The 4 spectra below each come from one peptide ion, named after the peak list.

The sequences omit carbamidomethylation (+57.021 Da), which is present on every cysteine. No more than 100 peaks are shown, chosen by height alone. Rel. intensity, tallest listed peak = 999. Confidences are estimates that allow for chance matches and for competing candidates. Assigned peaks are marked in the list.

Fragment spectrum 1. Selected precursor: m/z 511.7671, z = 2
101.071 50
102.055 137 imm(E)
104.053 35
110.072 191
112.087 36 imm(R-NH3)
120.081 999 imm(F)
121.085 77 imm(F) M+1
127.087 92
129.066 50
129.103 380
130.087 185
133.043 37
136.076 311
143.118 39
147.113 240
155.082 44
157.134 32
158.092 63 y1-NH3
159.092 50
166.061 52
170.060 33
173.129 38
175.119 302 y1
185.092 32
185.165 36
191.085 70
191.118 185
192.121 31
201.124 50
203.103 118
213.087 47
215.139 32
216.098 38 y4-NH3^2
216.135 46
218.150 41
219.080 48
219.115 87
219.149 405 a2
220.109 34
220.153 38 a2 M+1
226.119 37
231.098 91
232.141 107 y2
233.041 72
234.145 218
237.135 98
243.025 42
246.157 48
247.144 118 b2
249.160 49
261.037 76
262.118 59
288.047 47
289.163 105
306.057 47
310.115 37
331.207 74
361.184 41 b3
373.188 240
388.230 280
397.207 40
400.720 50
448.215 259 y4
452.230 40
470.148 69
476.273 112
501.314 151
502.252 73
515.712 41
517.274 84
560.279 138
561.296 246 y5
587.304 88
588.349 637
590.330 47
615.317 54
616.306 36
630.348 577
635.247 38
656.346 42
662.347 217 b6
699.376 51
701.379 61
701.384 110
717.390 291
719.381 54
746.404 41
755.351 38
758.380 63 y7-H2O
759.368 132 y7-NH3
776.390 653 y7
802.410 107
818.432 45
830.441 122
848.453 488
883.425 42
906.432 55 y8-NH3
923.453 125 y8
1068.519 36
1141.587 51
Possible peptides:
1) VFNTISEGR [0.99]
Calculated mass: 1021.5193 Da

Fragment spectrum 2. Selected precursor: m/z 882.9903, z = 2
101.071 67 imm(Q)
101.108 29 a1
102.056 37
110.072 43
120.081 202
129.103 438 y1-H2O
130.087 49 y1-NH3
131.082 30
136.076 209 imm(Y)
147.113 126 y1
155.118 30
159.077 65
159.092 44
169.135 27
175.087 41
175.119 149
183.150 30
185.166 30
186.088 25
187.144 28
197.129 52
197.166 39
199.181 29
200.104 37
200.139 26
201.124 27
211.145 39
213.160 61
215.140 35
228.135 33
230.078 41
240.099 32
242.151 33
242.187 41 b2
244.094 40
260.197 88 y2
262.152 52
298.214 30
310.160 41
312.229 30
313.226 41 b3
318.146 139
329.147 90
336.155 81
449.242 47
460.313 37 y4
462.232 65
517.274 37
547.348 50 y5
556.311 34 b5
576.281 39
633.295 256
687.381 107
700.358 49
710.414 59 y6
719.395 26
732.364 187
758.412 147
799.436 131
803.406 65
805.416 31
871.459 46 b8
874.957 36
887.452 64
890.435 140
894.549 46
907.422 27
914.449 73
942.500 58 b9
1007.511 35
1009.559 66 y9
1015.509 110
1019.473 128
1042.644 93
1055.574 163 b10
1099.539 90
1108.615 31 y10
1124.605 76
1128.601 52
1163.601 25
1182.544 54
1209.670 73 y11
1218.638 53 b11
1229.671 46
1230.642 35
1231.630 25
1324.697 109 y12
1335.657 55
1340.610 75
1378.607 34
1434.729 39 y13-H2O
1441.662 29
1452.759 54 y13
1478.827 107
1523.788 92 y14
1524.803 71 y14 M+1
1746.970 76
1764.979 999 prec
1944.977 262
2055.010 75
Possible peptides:
1) KIAQDTVDALYSSLLK [0.99]
Calculated mass: 1763.9669 Da

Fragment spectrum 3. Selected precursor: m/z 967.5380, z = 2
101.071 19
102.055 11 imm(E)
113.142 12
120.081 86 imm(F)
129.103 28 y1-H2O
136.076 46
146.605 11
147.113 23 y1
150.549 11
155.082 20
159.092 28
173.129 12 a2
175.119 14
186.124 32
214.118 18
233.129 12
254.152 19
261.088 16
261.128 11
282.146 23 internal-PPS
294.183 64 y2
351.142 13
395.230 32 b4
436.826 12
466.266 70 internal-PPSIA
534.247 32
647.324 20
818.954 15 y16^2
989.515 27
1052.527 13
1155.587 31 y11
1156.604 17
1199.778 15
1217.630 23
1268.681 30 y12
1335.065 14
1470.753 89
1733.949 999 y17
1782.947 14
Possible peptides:
1) VTPPSIALGTGLESGFLFK [0.90]
Calculated mass: 1933.0561 Da

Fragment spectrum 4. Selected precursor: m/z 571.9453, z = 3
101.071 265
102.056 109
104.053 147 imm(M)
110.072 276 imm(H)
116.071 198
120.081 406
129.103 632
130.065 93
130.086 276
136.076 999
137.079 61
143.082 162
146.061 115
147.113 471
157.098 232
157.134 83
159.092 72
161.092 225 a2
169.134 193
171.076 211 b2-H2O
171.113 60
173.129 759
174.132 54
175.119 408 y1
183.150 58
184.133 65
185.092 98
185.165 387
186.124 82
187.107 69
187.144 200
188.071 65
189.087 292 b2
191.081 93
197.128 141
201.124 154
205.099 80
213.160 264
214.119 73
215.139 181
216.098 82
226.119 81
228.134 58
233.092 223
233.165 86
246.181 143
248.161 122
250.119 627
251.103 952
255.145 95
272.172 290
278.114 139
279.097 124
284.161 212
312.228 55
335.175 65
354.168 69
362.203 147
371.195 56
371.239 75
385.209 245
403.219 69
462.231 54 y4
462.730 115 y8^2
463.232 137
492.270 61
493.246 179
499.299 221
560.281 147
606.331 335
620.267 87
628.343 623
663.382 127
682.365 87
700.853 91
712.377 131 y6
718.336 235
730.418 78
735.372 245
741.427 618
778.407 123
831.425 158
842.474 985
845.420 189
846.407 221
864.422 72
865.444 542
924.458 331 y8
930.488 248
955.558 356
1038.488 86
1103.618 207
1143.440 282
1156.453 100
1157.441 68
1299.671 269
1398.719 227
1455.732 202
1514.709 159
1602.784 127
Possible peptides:
1) STVNTMGVPDIHATDR [0.90]
Calculated mass: 1712.8152 Da

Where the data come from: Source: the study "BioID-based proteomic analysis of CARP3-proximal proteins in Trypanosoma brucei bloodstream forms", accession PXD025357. Sample from Trypanosoma brucei. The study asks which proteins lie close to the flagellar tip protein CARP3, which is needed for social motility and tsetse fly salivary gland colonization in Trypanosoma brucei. Cleavage enzyme: trypsin. The instrument was Q Exactive. Peaks come from MaxQuant's processed lists, in which most multiply charged fragments are given as 1+.